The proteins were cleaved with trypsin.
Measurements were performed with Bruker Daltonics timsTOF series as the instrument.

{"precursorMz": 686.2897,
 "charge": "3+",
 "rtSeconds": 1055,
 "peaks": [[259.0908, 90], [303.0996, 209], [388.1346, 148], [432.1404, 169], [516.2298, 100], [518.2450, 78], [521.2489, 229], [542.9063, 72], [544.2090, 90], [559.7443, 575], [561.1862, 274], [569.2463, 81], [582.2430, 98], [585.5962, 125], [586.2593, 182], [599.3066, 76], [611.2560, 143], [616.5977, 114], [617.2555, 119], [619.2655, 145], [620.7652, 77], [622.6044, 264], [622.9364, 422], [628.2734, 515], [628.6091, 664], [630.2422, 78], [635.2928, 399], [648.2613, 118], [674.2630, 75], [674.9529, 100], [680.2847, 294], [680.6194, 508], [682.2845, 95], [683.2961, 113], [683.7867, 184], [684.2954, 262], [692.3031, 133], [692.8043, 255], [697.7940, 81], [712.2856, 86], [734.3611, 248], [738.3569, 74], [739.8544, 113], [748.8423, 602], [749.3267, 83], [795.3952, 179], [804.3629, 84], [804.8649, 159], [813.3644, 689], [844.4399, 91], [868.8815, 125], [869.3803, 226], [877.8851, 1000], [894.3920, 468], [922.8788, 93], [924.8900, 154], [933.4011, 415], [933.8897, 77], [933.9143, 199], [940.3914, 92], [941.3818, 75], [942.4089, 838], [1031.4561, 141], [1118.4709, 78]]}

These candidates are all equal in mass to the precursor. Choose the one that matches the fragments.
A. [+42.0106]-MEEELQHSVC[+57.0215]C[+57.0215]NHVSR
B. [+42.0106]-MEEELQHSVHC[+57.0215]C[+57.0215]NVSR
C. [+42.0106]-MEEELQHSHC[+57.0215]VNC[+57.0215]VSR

C, [+42.0106]-MEEELQHSHC[+57.0215]VNC[+57.0215]VSR. Number of matched b and y ions: 14 for A, 15 for B and 19 for C.

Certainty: 99%
Fragment matches: [(259.0908, "internal EE"), (303.0996, "b2"), (388.1346, "internal EEE"), (432.1404, "b3"), (516.2298, "y8^2"), (521.2489, "y4"), (559.7443, "y9^2"), (561.1862, "b4"), (582.2430, "b9^2"), (585.5962, "y14^3"), (619.2655, "y10-H2O^2"), (628.2734, "y10^2"), (628.6091, "y15^3"), (635.2928, "y5"), (674.2630, "b5"), (680.2847, "precursor-H2O^3"), (680.6194, "precursor-NH3^3"), (683.2961, "y11-H2O^2"), (683.7867, "y11-NH3^2"), (692.3031, "y11^2"), (734.3611, "y6"), (748.8423, "y12^2"), (804.3629, "y13-H2O^2"), (804.8649, "y13-H2O^2 isotope"), (813.3644, "y13^2"), (868.8815, "y14-H2O^2"), (869.3803, "y14-NH3^2"), (877.8851, "y14^2"), (894.3920, "y7"), (933.4011, "y15-H2O^2"), (933.8897, "y15-NH3^2"), (942.4089, "y15^2"), (1031.4561, "y8"), (1118.4709, "y9")]